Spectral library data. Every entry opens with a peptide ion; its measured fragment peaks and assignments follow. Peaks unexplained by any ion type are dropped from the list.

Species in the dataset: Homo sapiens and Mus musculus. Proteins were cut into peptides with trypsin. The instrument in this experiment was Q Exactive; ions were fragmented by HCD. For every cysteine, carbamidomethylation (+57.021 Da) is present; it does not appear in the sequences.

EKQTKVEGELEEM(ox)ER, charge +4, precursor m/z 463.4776
175.1196	74	y1
187.0721	26	internal-EG
240.1350	71	b2-H2O
286.1526	27	y2-H2O
304.1622	56	y2
386.2045	19	b3
387.2003	60	y3-CH4SO
441.7411	20	b8-H2O(2+)
451.1938	59	y3
469.2419	23	b4-H2O
506.2612	28	b9-H2O(2+)
515.2682	24	b9(2+)
516.2422	100	y4-CH4SO
562.2269	22	y4-H2O
580.2407	96	y4
645.2828	40	y5-CH4SO
691.2720	44	y5-H2O
709.2823	41	y5
1029.5220	18	b9
Confidence in the match: 0.99